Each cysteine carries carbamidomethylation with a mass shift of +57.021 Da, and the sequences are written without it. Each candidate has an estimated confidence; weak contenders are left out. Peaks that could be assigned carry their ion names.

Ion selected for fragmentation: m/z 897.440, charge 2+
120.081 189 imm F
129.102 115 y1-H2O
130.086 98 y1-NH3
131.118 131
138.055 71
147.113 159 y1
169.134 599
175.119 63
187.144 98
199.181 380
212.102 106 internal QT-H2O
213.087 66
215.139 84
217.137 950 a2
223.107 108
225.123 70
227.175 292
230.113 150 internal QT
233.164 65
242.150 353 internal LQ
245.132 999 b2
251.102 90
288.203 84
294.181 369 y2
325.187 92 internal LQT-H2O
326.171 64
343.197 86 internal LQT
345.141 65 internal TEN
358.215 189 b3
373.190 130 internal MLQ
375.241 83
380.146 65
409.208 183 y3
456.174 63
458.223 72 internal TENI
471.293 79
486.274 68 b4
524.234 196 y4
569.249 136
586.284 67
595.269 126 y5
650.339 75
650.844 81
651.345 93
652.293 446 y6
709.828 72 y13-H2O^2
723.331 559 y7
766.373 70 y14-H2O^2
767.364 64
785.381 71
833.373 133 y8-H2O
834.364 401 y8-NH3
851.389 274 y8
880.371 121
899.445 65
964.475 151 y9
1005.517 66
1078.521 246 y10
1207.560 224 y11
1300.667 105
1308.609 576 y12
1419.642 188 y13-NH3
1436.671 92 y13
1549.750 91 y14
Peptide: LMLQTENIQAGADDFK
Estimated confidence: firm, 99%
Modifications: none
Chemical formula: C77H124N20O27S
Explained intensity: 70%
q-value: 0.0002
Protein match: Phakinin (BFSP2, Q28177)
Order not fixed by the main ion series: L1-M2

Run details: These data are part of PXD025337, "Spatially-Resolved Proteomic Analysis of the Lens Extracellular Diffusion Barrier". The sample material stems from Bos taurus. Recorded for this sample: material: lens cortex (laser capture microdissected). The peptides come from proteins digested with trypsin. These are HCD spectra acquired on Q Exactive Plus.